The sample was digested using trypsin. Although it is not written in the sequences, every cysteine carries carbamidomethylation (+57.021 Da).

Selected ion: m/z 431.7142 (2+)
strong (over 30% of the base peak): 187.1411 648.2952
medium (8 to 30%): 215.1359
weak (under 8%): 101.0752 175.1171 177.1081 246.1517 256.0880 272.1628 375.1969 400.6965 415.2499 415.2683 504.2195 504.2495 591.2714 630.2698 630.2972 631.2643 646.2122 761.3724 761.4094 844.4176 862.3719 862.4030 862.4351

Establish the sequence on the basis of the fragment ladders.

The neutral mass of the precursor (m/z 431.7142, 2+) is 861.414 Da.

y ladder from the C-terminus, baseline water + proton = 19.018:
y1 175.1171: +156.0993 = R
y2 246.1517: +71.0346 = A
y3 375.1969: +129.0452 = E
y4 504.2495: +129.0526 = E
y5 591.2714: +87.0219 = S
y6 648.2952: +57.0238 = G
y7 761.3724: +113.0772 = L/I
From: last y ion; to: whole peptide (MH+); difference: 101.05 = T

The b ions, taken from the N-terminus, build up from a proton (1.007):
b2 215.1359: +214.1286 = tentatively L/I + T, order unknown
b3 272.1628: +57.0269 = G

Peptide matched to the spectrum: TLGSEEAR, computed mass 861.419 Da. The masses do not tell L from I, so that choice is not read from the ladders.

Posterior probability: 0.99
Fragment annotation: 175.12 is y1; 246.15 is y2; 375.20 is y3; 504.25 is y4; 591.27 is y5; 648.30 is y6; 761.37 is y7; 215.14 is b2; 272.16 is b3; 631.26 is y6-17; 187.14 is a2